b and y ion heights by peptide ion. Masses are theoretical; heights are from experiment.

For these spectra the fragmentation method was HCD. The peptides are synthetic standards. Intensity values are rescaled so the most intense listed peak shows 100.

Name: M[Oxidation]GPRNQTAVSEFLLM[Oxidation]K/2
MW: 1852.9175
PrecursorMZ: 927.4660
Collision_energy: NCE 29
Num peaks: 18
147.1128 33 y1+
294.1482 100 y2+
407.2323 44 y3+
436.7058 11 b8++
486.2400 33 b9++
520.3163 22 y4+
594.2773 78 b11++
667.3848 22 y5+
667.8115 67 b12++
724.3536 44 b13++
780.8956 22 b14++
872.4043 11 b8+
971.4727 44 b9+
1058.5048 11 b10+
1187.5474 44 b11+
1334.6157 44 b12+
1447.6998 44 b13+
1560.7839 44 b14+

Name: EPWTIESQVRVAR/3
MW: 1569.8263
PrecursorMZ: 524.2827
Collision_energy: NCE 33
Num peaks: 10
175.1190 6 y1+
227.1026 2 b2+
345.2245 1 y3+
364.7299 1 y6++
408.2459 25 y7++
472.7672 69 y8++
529.3093 72 y9++
579.8331 100 y10++
672.8727 56 y11++
721.3992 1 y12++

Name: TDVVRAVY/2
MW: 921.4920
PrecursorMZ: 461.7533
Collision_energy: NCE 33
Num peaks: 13
182.0812 45 y1+
217.0819 51 b2+
281.1496 2 y2+
286.1635 5 b5++
316.1503 7 b3+
321.6821 5 b6++
508.2878 22 y4+
571.3198 12 b5+
607.3562 72 y5+
642.3569 28 b6+
706.4246 100 y6+
741.4254 16 b7+
821.4516 41 y7+

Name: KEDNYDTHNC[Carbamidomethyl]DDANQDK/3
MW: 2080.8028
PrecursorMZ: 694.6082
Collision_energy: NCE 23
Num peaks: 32
147.1128 8 y1+
258.1448 3 b2+
262.1397 6 y2+
373.1718 8 b3+
390.1983 3 y3+
502.2094 13 b8++
504.2412 3 y4+
540.2065 6 y9++
559.2309 13 b9++
575.2784 11 y5+
608.7360 8 y10++
639.2462 5 b10++
650.2780 3 b5+
659.2598 100 y11++
690.3053 8 y6+
696.7597 8 b11++
716.7733 5 y12++
754.2731 11 b12++
765.3050 44 b6+
789.7917 3 b13++
798.3050 3 y13++
805.3323 6 y7+
846.8132 6 b14++
855.3265 11 y14++
866.3527 5 b7+
910.8425 5 b15++
912.8399 21 y15++
965.3629 10 y8+
968.3560 14 b16++
977.3612 35 y16++
1003.4116 3 b8+
1079.4059 13 y9+

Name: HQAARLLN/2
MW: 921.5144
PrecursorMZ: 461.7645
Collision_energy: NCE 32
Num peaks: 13
133.0608 10 y1+
246.1448 2 y2+
266.1248 32 b2+
282.6537 10 b5++
337.1619 2 b3+
339.1957 7 b6++
395.7378 11 b7++
515.3300 3 y4+
564.3001 2 b5+
586.3671 12 y5+
657.4042 99 y6+
785.4628 100 y7+
790.4683 3 b7+

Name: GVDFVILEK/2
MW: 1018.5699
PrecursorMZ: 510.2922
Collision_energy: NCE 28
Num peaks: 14
147.1128 4 y1+
157.0972 32 b2+
272.1241 18 b3+
276.1554 4 y2+
374.7338 1 y6++
389.2395 12 y3+
419.1925 5 b4+
432.2473 1 y7++
502.3235 19 y4+
518.2609 4 b5+
601.3920 23 y5+
631.3450 2 b6+
748.4603 23 y6+
863.4873 100 y7+

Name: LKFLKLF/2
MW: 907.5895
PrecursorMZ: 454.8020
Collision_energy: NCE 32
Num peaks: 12
166.0863 62 y1+
242.1863 63 b2+
279.1703 15 y2+
389.2547 52 b3+
398.2600 30 y6++
407.2653 48 y3+
502.3388 100 b4+
520.3494 21 y4+
630.4337 19 b5+
667.4178 46 y5+
743.5178 6 b6+
795.5127 19 y6+

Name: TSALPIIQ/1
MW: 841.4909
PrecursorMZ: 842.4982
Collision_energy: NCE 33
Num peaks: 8
147.0764 16 y1+
189.0870 2 b2+
260.1241 39 b3+
260.1605 89 y2+
373.2082 17 b4+
470.2973 100 y4+
583.3450 21 b6+
696.4291 4 b7+

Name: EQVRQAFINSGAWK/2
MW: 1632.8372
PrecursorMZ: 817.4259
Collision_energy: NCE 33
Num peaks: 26
147.1128 36 y1+
258.1085 11 b2+
333.1921 79 y2+
404.2292 11 y3+
430.2247 7 b7++
461.2507 14 y4+
486.7667 4 b8++
513.2780 11 b4+
543.7881 4 b9++
548.2827 21 y5+
641.3365 4 b5+
662.3256 25 y6+
712.3737 14 b6+
744.3731 7 b13++
752.9046 11 y13++
775.4097 11 y7+
859.4421 32 b7+
922.4781 7 y8+
972.5261 32 b8+
993.5153 4 y9+
1086.5691 25 b9+
1121.5739 4 y10+
1173.6011 11 b10+
1230.6226 25 b11+
1301.6597 100 b12+
1487.7390 21 b13+

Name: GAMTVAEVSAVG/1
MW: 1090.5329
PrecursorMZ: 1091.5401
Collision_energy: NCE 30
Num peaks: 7
361.1540 56 b4+
460.2224 100 b5+
531.2595 44 b6+
632.3250 29 y7+
660.3021 80 b7+
759.3705 56 b8+
917.4397 29 b10+

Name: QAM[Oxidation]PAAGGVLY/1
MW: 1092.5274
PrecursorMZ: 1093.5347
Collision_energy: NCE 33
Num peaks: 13
200.1030 51 b2+
295.1652 22 y2+
347.1384 100 b3+
444.1911 15 b4+
508.2766 10 y5+
515.2283 29 b5+
586.2654 24 b6+
643.2868 10 b7+
700.3083 22 b8+
747.4036 95 y8+
799.3767 15 b9+
894.4390 12 y9+
912.4608 7 b10+

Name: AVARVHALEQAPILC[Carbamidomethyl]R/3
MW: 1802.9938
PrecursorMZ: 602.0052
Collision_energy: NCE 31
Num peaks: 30
171.1128 6 b2+
175.1190 13 y1+
242.1499 5 b3+
317.6928 25 b6++
329.6889 23 y5++
335.1496 4 y2+
353.2114 47 b7++
365.2074 3 y6++
398.2510 3 b4+
409.7534 20 b8++
448.2337 13 y3+
474.2747 31 b9++
497.3195 5 b5+
538.3040 49 b10++
561.3177 9 y4+
573.8226 19 b11++
634.3784 19 b6+
654.3481 2 y11++
658.3705 100 y5+
705.4155 16 b7+
729.4076 30 y6+
815.4483 9 b15++
817.4514 11 y14++
857.4662 18 y7+
947.5421 12 b9+
986.5088 14 y8+
1075.6007 3 b10+
1099.5929 3 y9+
1146.6378 5 b11+
1170.6300 2 y10+

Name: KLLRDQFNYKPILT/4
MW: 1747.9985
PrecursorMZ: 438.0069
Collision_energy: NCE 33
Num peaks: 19
120.0655 100 y1+
233.1496 4 y2+
242.1863 4 b2+
313.7029 2 b5++
377.7321 3 b6++
451.2664 5 b7++
468.5980 9 b11+++
506.2927 8 b12+++
508.2878 14 b8++
589.8195 15 b9++
626.3984 4 b5+
653.8669 13 b10++
697.8750 2 y11++
702.3933 7 b11++
754.4570 4 b6+
758.9354 4 b12++
901.5254 3 b7+
1015.5684 5 b8+
1178.6317 9 b9+